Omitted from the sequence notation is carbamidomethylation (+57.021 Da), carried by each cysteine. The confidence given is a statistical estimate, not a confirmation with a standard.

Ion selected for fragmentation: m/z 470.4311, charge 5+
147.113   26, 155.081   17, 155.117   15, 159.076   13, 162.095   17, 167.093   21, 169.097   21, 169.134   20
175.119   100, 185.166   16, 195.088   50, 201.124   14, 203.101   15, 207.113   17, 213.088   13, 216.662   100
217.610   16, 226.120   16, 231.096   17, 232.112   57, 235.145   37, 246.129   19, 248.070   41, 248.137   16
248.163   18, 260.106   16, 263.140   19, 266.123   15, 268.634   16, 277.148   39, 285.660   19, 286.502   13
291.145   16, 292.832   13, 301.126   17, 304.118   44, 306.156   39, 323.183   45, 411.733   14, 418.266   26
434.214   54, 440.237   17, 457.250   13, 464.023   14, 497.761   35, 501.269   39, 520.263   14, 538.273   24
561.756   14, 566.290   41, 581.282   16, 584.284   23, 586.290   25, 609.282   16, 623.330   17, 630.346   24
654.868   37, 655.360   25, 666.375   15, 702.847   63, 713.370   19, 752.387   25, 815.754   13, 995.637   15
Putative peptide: KGHQFSCVCLHGDRKPHER, near certain, 99%
Mass error: +0.7 ppm
Intensity explained: 36%
Cleavages seen: 10 of 18
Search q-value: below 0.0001
Taxon: Bos taurus
Neutral mass: 2347.119 Da
Stretches of unproven order: K1-H3, Q4-F5, S6-C7, C9-L10, G12-D13, P16-E18
Fragment ions:
ion	m/z
y1	175.119
y11 2+	702.847
b4-NH3	434.214
b3	323.183
y9 2+	566.290
b3-NH3	306.156
y8 2+	497.761
y12 2+	752.387
y4	538.273
y14 3+	584.284
b2-NH3	169.097
b3 2+	162.095
b10 2+	609.282
b4-NH3 2+	217.610
b5-NH3	581.282
b5-NH3 2+	291.145
y5	666.375
y6 2+	411.733
y4-H2O	520.263
internal GDRK	457.250

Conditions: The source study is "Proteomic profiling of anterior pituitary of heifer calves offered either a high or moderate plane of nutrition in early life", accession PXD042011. This sample is of Bos taurus origin. Experimental condition: material: anterior pituitary; time: 21 weeks of age. Proteins were subjected to digestion with trypsin. Note that the data were acquired on Q Exactive HF with HCD fragmentation.